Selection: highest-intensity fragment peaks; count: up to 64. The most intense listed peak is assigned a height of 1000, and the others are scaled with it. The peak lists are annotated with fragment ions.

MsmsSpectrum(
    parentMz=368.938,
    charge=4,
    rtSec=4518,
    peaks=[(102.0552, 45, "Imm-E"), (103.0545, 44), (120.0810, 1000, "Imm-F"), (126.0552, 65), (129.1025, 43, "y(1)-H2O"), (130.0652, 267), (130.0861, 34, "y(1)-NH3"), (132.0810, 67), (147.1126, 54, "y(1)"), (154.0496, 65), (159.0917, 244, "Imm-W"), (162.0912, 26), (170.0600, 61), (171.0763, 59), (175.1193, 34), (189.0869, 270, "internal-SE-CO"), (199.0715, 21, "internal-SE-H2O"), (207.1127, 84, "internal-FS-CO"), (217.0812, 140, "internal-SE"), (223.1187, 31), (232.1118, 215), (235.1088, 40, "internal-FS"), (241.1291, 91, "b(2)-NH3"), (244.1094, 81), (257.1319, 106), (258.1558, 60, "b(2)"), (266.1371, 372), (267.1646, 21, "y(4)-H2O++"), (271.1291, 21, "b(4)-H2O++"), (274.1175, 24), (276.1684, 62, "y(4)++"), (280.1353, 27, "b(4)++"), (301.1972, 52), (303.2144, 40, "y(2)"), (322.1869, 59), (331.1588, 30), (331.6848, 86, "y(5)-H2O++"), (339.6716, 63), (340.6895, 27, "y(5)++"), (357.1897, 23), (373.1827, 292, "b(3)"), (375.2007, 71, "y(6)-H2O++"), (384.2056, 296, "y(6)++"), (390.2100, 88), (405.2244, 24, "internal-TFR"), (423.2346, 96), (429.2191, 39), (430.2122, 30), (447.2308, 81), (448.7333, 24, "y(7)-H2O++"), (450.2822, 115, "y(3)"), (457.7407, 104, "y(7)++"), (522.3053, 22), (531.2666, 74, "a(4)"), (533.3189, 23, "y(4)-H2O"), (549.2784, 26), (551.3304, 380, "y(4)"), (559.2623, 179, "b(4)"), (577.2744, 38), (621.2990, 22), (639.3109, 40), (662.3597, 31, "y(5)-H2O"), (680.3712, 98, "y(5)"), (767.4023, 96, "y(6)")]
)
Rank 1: TRDWFSETFRK (confident, 99%)
Molecular formula: C67H97N19O19 | Calculated monoisotopic mass: 1471.7208 Da | Intensity explained: 65% | Backbone bonds with an ion: 9 of 10 | Measured neutral mass: 1471.723 Da | Order not shown by the fragments: T1-R2

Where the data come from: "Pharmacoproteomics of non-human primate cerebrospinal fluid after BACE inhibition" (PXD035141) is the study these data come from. Taxon: Macaca mulatta. Experimental condition: material: cerebrospinal fluid. Peptides were produced with trypsin as the protease. Peptides were fragmented with HCD and the spectra were recorded on Q Exactive.